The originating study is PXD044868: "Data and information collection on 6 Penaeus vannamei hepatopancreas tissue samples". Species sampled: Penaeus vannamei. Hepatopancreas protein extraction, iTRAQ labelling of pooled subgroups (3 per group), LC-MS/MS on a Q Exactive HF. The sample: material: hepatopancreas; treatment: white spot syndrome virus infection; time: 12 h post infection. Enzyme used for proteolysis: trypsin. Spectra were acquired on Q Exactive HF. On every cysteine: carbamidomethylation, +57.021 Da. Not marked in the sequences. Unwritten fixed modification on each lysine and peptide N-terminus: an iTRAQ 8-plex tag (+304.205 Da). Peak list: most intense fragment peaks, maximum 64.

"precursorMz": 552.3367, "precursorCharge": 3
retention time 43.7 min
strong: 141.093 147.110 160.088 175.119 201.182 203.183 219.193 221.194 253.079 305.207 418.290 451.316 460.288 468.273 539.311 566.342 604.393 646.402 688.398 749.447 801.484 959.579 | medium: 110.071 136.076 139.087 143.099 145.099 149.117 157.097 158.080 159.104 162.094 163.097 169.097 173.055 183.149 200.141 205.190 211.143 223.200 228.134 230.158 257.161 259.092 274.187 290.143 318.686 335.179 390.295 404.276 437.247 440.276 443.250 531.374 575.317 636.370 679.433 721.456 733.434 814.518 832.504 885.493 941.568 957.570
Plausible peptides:
* YAPIINLDK, 99%
Modifications: only the fixed ones; Formula: C63[13C]14H127N17[15N]2O20; Cleavages seen: 7 of 8; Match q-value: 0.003; Organism: Penaeus vannamei
What each peak is: y1 +K at 451.316 | y2 +D at 566.342 | y3 +L at 679.433 | b1 +Y at 468.273 | b2 +A at 539.311 | b3 +P at 636.370 | b4 +I at 749.447 | a1 at 440.276 | a4 at 721.456 | immonium Y at 136.076